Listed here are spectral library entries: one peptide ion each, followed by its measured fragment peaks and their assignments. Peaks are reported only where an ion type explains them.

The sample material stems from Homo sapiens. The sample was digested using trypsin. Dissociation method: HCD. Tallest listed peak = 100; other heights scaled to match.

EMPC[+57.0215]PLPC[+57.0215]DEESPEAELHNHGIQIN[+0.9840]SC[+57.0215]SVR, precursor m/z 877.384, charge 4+
258.090 <93> <internal PC[+57.0215]>,
261.089 <8> <b_2>,
355.144 <9> <internal PC[+57.0215]P>,
371.174 <7> <internal C[+57.0215]PL>,
373.118 <15> <internal PC[+57.0215]D>,
468.227 <65> <internal PC[+57.0215]PL>,
500.163 <9> <b_4-H2O>,
502.158 <16> <internal PC[+57.0215]DE>,
518.172 <6> <b_4>,
608.281 <49> <y_5>,
631.204 <21> <internal PC[+57.0215]DEE>,
687.998 <32> <y_18(3+)>,
693.334 <4> <y_12(2+)>,
718.235 <10> <internal PC[+57.0215]DEES>,
723.309 <48> <y_6>,
728.310 <8> <b_6>,
761.864 <10> <y_13(2+)>,
812.356 <12> <y_28(4+)>,
812.612 <18> <y_28(4+) iso1>,
812.865 <21> <y_28(4+) iso2>,
818.404 <10> <y_14(2+)>,
818.901 <14> <y_14(2+) iso1>,
836.398 <22> <y_7>,
918.443 <19> <y_16(2+)>,
927.078 <100> <y_24(3+)>,
964.446 <19> <y_8>,
965.447 <21> <y_8 iso1>,
982.968 <6> <y_17(2+)>,
997.133 <17> <y_26(3+)>,
1022.981 <9> <y_18-NH3(2+)>,
1031.496 <55> <y_18(2+)>,
1075.018 <26> <y_19(2+)>,
1082.813 <9> <y_28(3+)>,
1134.553 <14> <y_10>,
1139.528 <10> <y_20(2+)>,
1204.057 <6> <y_21(2+)>,
1261.569 <9> <y_22(2+)>,
1262.073 <18> <y_22(2+) iso1>,
1271.613 <11> <y_11>,
1341.571 <4> <y_23(2+)>,
1381.604 <6> <y_24-NH3(2+)>,
1390.104 <20> <y_24(2+)>,
1495.182 <6> <y_26(2+)>
Estimated probability: 99%